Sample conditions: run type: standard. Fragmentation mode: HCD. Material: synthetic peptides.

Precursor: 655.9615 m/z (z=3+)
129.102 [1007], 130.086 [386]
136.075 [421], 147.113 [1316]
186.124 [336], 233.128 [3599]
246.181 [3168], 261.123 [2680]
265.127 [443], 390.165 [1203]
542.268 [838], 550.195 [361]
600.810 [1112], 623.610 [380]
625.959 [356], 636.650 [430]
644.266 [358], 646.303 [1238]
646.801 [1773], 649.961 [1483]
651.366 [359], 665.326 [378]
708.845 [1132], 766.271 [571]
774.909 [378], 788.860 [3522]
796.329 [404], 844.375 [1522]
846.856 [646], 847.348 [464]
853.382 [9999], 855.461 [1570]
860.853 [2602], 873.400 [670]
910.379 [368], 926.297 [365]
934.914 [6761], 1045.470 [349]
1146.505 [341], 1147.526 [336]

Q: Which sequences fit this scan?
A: PYEC[Carbamidomethyl]SEC[Carbamidomethyl]GKGFYLEVK
Reliability: firm

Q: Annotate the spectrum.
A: 853.382 = y(14)^2+ | 934.914 = y(15)^2+ | 233.128 = a(2) | 788.860 = y(13)^2+ | 246.181 = y(2) | 261.123 = b(2) | 860.853 = b(14)^2+ | 855.461 = y(7) | 844.375 = y(14)-H2O^2+ | 649.961 = p-H2O^3+ | 147.113 = y(1) | 390.165 = b(3) | 708.845 = y(12)^2+ | 600.810 = y(10)^2+ | 129.102 = y(1)-H2O | 766.271 = b(6) | 136.075 = imm Y | 796.329 = b(13)^2+ | 130.086 = y(1)-NH3 | 623.610 = y(15)^3+ | 665.326 = y(11)^2+ | 910.379 = b(15)^2+ | 926.297 = b(7) | 550.195 = b(4) | 651.366 = y(5) | 186.124 = internal GK